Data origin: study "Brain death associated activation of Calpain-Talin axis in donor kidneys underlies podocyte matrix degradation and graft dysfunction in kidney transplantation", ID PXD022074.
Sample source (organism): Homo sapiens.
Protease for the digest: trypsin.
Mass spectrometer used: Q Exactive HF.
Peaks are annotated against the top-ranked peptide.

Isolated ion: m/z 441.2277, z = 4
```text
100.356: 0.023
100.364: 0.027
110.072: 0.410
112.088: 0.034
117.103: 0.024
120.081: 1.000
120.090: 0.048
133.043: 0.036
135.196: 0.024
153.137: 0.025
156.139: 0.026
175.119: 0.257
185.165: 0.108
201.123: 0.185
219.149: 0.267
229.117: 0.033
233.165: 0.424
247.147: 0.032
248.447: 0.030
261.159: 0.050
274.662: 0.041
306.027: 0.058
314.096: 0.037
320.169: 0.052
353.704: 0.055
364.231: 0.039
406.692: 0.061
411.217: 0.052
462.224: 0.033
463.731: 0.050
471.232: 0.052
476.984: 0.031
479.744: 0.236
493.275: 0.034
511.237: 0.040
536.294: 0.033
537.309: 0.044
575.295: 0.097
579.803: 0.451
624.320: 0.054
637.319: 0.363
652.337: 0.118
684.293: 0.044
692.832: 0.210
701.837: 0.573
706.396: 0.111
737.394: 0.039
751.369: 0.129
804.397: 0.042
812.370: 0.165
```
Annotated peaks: 175.12 = y1 +R; 706.40 = y5; 353.70 = y5++; 411.22 = y6++ +D; 479.74 = y7++ +H; 320.17 = y7+++; 536.29 = y8++ +I; 579.80 = y9++ +S; 637.32 = y10++ +D; 701.84 = y11++ +E; 751.37 = y12++ +V; 261.16 = b2 +LF; 471.23 = b8++; 804.40 = y6-NH3; 692.83 = y11-H2O++; 233.17 = a2; 201.12 = int(SI); 229.12 = int(VE); 110.07 = immonium H; 112.09 = immonium R-NH3; 120.08 = immonium F
Best match: LFVEDSIHDEFVRR, very strong, 99%
PTMs: none | Elemental formula: C79H120N22O24 | Intensity explained: 74% | Bond coverage: 9 of 13 | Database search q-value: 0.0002 | From protein: Cytosolic 10-formyltetrahydrofolate dehydrogenase (ALDH1L1, O75891) | Position in protein: 713-726